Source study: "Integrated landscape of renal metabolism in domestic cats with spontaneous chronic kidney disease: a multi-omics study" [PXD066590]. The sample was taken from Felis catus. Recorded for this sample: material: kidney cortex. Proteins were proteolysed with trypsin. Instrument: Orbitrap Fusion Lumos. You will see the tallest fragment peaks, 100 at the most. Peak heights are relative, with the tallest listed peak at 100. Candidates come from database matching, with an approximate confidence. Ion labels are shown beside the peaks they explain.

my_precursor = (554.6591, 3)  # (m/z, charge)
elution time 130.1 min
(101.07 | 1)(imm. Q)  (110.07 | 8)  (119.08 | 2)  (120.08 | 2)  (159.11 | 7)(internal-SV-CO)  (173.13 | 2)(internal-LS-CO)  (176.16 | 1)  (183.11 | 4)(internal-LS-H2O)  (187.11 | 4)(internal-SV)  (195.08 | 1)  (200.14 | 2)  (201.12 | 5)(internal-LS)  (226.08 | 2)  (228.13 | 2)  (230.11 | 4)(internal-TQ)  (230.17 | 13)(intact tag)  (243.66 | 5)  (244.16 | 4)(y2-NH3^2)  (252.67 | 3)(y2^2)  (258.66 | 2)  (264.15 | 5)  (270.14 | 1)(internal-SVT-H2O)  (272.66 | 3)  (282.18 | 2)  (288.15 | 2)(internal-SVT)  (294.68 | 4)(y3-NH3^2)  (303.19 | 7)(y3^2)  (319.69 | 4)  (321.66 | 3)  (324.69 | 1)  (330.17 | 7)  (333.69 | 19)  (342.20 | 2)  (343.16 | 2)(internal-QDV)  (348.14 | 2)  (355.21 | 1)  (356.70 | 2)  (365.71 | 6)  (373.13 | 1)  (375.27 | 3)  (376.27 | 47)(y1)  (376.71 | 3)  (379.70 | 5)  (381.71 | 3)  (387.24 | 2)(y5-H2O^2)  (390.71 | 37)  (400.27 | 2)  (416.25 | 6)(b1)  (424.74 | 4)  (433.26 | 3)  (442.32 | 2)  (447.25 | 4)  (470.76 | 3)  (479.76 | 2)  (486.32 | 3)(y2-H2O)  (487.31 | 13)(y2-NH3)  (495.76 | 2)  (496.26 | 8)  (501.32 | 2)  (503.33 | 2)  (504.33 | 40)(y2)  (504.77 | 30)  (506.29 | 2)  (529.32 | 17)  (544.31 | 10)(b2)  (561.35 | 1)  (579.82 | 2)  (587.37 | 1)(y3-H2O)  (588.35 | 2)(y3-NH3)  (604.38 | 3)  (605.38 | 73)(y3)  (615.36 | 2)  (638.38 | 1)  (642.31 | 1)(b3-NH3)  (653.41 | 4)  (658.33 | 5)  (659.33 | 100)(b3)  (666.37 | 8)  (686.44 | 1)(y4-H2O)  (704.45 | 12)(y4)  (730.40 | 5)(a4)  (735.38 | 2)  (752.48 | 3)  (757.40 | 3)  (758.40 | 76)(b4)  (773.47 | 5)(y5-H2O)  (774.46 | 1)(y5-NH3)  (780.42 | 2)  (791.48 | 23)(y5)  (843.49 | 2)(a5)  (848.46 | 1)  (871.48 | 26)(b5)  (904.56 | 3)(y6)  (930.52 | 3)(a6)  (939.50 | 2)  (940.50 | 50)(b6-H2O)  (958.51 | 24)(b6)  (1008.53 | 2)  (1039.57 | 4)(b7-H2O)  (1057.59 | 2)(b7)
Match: (tmt)-WQDVLSVTQK(tmt) 99%
PTMs: a TMT 6/10/11-plex tag on the N-terminus and a TMT 6/10/11-plex tag on K10
Chemical formula: C70[13C]8H126N16[15N]2O21
Monoisotopic mass: 1660.9554 Da
Precursor mass error: +0.0 ppm
Matched intensity: 70%
Bond coverage: 9 of 9
Protein match: Tetratricopeptide repeat protein 38 (TTC38, A0ABI8A2Z4)
Location: 287-296